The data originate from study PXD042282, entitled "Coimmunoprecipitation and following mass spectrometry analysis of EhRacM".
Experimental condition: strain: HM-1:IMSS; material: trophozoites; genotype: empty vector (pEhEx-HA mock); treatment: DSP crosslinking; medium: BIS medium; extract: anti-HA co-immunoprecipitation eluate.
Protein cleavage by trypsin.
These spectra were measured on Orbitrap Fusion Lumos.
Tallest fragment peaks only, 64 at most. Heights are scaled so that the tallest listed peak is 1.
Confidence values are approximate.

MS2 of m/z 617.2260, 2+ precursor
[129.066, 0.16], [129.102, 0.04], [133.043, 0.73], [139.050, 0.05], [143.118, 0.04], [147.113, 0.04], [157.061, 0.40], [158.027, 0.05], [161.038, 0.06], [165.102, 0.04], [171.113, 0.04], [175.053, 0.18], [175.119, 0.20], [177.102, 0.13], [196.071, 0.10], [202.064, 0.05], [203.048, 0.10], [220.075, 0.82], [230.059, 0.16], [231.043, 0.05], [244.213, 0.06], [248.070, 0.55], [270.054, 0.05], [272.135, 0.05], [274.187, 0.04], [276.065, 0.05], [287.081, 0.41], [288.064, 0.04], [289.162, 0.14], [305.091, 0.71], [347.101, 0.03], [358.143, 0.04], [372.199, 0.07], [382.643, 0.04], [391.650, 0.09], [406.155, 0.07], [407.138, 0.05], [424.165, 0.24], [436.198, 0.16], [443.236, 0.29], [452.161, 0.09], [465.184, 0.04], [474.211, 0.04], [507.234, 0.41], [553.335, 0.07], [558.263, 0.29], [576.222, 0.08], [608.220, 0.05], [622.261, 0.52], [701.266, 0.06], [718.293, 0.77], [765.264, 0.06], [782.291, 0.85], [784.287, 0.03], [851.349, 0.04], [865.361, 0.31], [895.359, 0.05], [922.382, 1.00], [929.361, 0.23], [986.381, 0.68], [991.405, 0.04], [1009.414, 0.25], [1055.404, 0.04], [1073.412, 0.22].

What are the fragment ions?
m/z 175.119: y1 +R
m/z 289.162: y2 +N
m/z 436.198: y3 +M[Oxidation]
m/z 507.234: y4 +A
m/z 622.261: y5 +D
m/z 782.291: y6 +C[Carbamidomethyl]
m/z 391.650: y6^2
m/z 929.361: y7 +F
m/z 465.184: y7^2
m/z 986.381: y8 +G
m/z 1073.412: y9 +S
m/z 248.070: b2 +C[Carbamidomethyl]S
m/z 305.091: b3 +G
m/z 452.161: b4 +F
m/z 272.135: y2-17
m/z 372.199: y3-64
m/z 443.236: y4-64
m/z 558.263: y5-64
m/z 718.293: y6-64
m/z 765.264: y6-17
m/z 382.643: y6-18^2
m/z 865.361: y7-64
m/z 922.382: y8-64
m/z 1009.414: y9-64
m/z 1055.404: y9-18
m/z 230.059: b2-18
m/z 287.081: b3-18
m/z 133.043: a1
m/z 220.075: a2
m/z 424.165: a4
m/z 608.220: precursor-18^2
m/z 276.065: internal C[Carbamidomethyl]D
m/z 347.101: internal C[Carbamidomethyl]DA

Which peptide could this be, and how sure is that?
C[Carbamidomethyl]SGFC[Carbamidomethyl]DAM[Oxidation]NR (prob. 99%)